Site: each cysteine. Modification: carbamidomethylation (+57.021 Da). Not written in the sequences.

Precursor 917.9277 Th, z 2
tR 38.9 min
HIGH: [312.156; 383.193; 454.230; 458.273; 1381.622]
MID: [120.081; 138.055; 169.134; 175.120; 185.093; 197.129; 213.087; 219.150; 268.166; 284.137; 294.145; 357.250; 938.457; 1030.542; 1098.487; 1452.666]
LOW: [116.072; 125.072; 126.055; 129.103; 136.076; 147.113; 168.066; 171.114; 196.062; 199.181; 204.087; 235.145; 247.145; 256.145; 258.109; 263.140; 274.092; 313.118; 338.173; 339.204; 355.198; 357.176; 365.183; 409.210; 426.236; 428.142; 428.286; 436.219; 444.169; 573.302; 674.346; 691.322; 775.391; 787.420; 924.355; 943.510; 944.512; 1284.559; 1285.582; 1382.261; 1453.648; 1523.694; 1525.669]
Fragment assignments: {"y1 +R": 175.120, "y4 +PSV": 458.273, "y5 +D": 573.302, "y6 +T": 674.346, "y7 +T": 775.391, "y8 +Y": 938.457, "y9 +C": 1098.487, "y10 +W": 1284.559, "y11 +P": 1381.622, "y11^2": 691.322, "y12 +A": 1452.666, "y13 +A": 1523.694, "b2 +DP": 213.087, "b3 +V": 312.156, "b4 +A": 383.193, "b5 +A": 454.230, "b3-H2O": 294.145, "b4-H2O": 365.183, "b5-H2O": 436.219, "a2": 185.093, "a4": 355.198, "a5": 426.236, "int PV-CO": 169.134, "int VA": 171.114, "int PV": 197.129, "int PW-CO": 256.145, "int PVA": 268.166, "int PW": 284.137, "int PVAA": 339.204, "int PWC": 444.169, "immonium Y": 136.076}
Top candidate: DPVAAPWCYTTDPSVR
Probability: 99%
Close rivals: none close
PTMs: only the fixed ones; Precursor mass error: +2.9 ppm; Bonds covered: 12 of 15; Order taken from the database: D1-P2, P13-V15

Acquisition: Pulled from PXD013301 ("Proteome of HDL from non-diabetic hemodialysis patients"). The origin of the sample is Homo sapiens. The study characterises the protein composition of HDL particles isolated from plasma of non-diabetic hemodialysis patients and compares it with HDL from healthy potential kidney donors. Label-free quantification identifies HDL proteins that are more or less abundant in hemodialysis patients. Sample details: material: HDL from plasma; clinical group: healthy control (potential kidney donor). Digest: trypsin. Acquired on Q Exactive.